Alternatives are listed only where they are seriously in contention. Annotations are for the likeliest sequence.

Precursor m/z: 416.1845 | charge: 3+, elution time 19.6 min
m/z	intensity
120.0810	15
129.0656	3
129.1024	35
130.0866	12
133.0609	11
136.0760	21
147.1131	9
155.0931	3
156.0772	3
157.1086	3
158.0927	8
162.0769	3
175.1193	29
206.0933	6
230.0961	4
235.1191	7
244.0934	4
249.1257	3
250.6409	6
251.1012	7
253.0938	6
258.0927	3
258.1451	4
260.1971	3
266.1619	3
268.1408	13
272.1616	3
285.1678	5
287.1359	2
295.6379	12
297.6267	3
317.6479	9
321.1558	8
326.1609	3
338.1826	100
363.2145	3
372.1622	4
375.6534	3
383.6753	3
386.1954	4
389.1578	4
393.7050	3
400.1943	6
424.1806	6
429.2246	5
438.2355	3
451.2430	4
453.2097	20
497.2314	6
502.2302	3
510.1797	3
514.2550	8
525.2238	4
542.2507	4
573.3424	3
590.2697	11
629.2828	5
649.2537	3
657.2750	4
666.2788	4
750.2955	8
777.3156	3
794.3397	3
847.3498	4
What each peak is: 175.1193 [y1 +R]; 338.1826 [y2 +Y]; 453.2097 [y3 +D]; 590.2697 [y4 +H]; 295.6379 [y4 2+]; 750.2955 [y5 +C(cam)]; 375.6534 [y5 2+]; 847.3498 [y6 +P]; 424.1806 [y6 2+]; 502.2302 [y7 2+ +R]; 244.0934 [b2 +DQ]; 400.1943 [b3 +R]; 249.1257 [b4 2+ +P]; 657.2750 [b5 +C(cam)]; 794.3397 [b6 +H]; 157.1086 [y1-H2O]; 158.0927 [y1-NH3]; 321.1558 [y2-NH3]; 777.3156 [b6-NH3]; 389.1578 [b6-NH3 2+]; 629.2828 [a5]; 230.0961 [int PC(cam)-CO]; 253.0938 [int HD]; 258.0927 [int PC(cam)]; 285.1678 [int QR]; 510.1797 [int PC(cam)HD]; 542.2507 [int QRPC(cam)]; 136.0760 [imm Y]
Sequence: DQRPC(cam)HDYR
Posterior probability: 99%
Calculated mass: 1245.5309 Da; Precursor mass error: +0.6 ppm; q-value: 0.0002; Neutral mass: 1245.532 Da; Order not shown by the fragments: D1-Q2

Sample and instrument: Digestion was done with trypsin. The experiment used Q Exactive as its mass spectrometer.